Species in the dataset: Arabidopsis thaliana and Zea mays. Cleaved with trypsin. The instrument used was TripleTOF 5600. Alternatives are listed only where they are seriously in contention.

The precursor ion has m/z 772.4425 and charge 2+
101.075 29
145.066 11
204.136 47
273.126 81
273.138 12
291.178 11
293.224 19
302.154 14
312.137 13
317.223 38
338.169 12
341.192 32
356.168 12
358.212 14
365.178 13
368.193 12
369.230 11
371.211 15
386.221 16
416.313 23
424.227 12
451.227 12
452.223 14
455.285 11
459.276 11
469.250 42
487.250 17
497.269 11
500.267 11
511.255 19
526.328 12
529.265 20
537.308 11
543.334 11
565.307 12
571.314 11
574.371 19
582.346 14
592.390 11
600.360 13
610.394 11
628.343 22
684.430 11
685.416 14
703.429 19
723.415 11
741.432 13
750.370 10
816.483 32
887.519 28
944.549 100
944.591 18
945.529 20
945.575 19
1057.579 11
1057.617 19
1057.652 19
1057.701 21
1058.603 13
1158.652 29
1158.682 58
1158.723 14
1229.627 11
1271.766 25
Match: SGQLTLGALESAVLGK 99%
Mods: none | Molecular formula: C67H118N18O23 | Theoretical neutral mass: 1542.8617 Da | Error: +5.6 ppm | Bonds covered: 12 of 15 | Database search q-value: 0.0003 | Order taken from the database: S1-G2, A12-V13, G15-K16
Matched peaks:
y10 944.549
b3 273.126
y12 1158.682
y2 204.136
b5-H2O 469.250
y3 317.223
y8 816.483
y9 887.519
y13 1271.766
y6 574.371
y11 1057.617
y7 703.429
b5 487.250
b4 386.221
y7-H2O 685.416
a4 358.212
b6-H2O 582.346
b6 600.360
y11 M+1 1058.603
b4-H2O 368.193
b2 145.066
y12-NH3++ 571.314
b11 1057.579